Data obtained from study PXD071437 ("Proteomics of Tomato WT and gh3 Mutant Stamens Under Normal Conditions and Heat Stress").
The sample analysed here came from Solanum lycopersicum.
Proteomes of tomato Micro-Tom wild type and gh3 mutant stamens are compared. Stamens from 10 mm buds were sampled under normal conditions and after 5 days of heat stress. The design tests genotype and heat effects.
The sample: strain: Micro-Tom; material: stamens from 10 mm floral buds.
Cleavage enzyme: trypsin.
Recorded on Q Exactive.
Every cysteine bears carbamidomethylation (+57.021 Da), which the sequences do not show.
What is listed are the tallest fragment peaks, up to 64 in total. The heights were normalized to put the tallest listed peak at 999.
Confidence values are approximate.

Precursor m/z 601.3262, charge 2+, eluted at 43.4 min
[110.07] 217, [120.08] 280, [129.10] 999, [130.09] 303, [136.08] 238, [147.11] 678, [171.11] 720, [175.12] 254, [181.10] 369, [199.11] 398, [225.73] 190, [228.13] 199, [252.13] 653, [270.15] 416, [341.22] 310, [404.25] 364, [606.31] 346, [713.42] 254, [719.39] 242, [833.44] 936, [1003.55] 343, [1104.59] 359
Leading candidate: PTAVNLSDSAVK
Reliability: near certain
Modifications: none
Calculated mass: 1200.6350 Da
Precursor error: +2.4 ppm
Matched intensity: 81%
Bonds covered: 8 of 11
From protein: Methylthioribose-1-phosphate isomerase (A0A3Q7IGT1)
Protein positions: 100-111
Neutral mass: 1200.638 Da
Residues whose order the peaks leave open: S7-D8, S9-V11
Peak identities: {"y1-18": 129.10, "y1-17": 130.09, "y1": 147.11, "a2": 171.11, "b2-18": 181.10, "b2": 199.11, "internal-NL": 228.13, "b3-18": 252.13, "b3": 270.15, "y4": 404.25, "y6": 606.31, "y7": 719.39, "y8": 833.44, "y10": 1003.55, "y11": 1104.59}